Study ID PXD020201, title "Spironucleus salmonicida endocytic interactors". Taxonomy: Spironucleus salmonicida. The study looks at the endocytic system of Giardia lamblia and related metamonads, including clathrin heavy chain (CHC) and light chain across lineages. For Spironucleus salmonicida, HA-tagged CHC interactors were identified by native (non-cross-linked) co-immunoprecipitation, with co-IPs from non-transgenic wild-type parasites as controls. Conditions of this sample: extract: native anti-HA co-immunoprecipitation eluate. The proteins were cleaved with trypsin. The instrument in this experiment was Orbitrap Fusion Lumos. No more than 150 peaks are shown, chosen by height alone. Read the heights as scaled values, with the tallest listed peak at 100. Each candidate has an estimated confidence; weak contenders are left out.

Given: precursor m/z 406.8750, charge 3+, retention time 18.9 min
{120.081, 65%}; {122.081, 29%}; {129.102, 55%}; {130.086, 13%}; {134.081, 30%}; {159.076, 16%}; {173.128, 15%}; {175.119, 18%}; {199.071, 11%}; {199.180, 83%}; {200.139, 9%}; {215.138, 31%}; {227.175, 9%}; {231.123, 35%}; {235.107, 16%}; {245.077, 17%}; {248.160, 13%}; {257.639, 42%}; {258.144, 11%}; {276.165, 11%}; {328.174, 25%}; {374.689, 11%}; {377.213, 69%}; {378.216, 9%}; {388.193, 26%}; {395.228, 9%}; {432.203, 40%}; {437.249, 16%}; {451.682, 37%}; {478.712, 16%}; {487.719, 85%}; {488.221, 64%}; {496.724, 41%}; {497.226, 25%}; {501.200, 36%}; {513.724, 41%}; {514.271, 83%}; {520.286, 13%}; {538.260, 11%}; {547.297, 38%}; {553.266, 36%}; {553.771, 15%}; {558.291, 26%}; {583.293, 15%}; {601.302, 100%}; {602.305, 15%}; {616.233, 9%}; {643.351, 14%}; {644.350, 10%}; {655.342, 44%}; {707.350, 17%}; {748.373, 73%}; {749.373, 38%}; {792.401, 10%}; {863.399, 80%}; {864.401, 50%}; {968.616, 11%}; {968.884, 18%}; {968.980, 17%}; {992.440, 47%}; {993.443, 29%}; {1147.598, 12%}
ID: IIEDFSHTTR
Posterior probability: 0.99
Other candidates: n/a
Elemental formula: C53H83N15O18 | Mass error: -0.7 ppm | Backbone bonds with an ion: 9 of 9 | Precursor neutral mass: 1217.603 Da | Residues whose order the peaks leave open: none
Annotation:
* 601.302 = y5
* 487.719 = y8-H2O++
* 514.271 = y4
* 199.180 = a2
* 863.399 = y7
* 748.373 = y6
* 377.213 = y3
* 120.081 = imm. F
* 488.221 = y8-H2O++ iso1
* 864.401 = y7 iso1
* 992.440 = y8
* 257.639 = y4++
* 496.724 = y8++
* 432.203 = y7++
* 749.373 = y6 iso1
* 553.266 = y9++
* 993.443 = y8 iso1
* 497.226 = y8++ iso1
* 175.119 = y1
* 245.077 = int. ED
* 235.107 = int. FS
* 583.293 = y5-H2O
* 553.771 = y9++ iso1
* 602.305 = y5 iso1
* 258.144 = y4++ iso1
* 374.689 = y6++
* 276.165 = y2
* 378.216 = y3 iso1
* 227.175 = b2
Likely co-fragmented peptide: DALKHPYFTK/3 at m/z 407.22, with y2 248.160, y3 395.228, y4 558.291, y5 655.342, y6 792.401